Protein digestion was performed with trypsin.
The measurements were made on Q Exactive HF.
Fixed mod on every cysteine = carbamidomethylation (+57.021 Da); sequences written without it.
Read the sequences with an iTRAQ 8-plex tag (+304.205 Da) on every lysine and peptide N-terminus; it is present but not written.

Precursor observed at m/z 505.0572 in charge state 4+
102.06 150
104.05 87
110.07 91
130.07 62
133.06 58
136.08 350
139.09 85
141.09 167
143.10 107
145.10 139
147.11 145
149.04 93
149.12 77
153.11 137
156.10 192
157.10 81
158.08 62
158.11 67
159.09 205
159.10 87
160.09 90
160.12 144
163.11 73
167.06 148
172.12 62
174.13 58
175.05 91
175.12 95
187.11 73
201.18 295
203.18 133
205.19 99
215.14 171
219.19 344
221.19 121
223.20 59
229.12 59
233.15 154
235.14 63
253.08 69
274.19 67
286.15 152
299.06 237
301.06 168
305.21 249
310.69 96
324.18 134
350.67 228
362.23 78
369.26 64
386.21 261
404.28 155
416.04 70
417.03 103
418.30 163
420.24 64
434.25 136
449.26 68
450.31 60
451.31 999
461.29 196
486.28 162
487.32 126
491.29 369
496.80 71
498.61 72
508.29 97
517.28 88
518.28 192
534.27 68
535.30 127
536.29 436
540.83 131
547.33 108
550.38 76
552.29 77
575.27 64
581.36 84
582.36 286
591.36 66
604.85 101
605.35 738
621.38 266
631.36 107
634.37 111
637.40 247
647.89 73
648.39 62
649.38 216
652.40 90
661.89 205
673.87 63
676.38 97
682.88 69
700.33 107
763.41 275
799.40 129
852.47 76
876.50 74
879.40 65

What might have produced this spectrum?
KEDVELIMK, firm

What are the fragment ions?
451.31 y1, 582.36 y2, 369.26 b1^2, 491.29 b3^2, 540.83 b4^2, 605.35 b5^2, 661.89 b6^2, 102.06 E immonium, 104.05 M immonium

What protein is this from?
Putative huntingtin-interacting protein K (C7M84_021310, A0A3R7Q9P5), residues 102 to 110; number of other genes with the same peptide: 1.

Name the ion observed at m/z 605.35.
The ion at m/z 605.35 is b5^2, corresponding to the first 5 residues (KEDVE), charge 2+.